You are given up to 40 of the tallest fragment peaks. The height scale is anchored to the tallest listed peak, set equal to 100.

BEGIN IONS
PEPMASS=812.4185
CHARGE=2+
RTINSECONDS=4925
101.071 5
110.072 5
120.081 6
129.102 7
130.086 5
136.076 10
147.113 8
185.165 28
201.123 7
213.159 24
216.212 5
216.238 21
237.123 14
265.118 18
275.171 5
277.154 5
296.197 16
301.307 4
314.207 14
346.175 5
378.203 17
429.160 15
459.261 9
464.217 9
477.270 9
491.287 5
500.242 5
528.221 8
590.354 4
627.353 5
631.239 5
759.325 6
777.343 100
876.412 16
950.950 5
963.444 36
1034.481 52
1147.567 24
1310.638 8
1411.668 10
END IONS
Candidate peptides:
  LVTYLASVPSEDVCK (confidence 99%)
Modifications: none | Molecular formula: C72H118N16O24S | Calculated monoisotopic mass: 1622.8226 Da | Share of listed intensity explained: 84% | Backbone bonds with an ion: 9 of 14 | Protein: Kalirin (Kalrn, A2CG49) | Protein positions: 59-73 | Taxon: Mus musculus | Precursor neutral mass: 1622.822 Da | Residues the ladder does not order: L1-V2, P9-E11, D12-C14
Annotation: y1 147.113 | y4 464.217 | y7 777.343 | y8 876.412 | y9 963.444 | y10 1034.481 | y11 1147.567 | y12 1310.638 | y13 1411.668 | b2 213.159 | b3 314.207 | b4 477.270 | b5 590.354 | y1-H2O 129.102 | y1-NH3 130.086 | b3-H2O 296.197 | b4-H2O 459.261 | a2 185.165 | VT internal 201.123 | TY-CO internal 237.123 | TY internal 265.118 | YL internal 277.154 | TYL internal 378.203 | PSED internal 429.160 | PSEDVC internal 631.239 | imm. Y 136.076

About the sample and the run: Species of origin: Mus musculus. Experimental condition: strain: C57BL/10J; extract: SDS lysate, MED FASP LysC and trypsin digest. Proteins were proteolysed with trypsin. The instrument was Q Exactive HF, and the fragmentation method was HCD.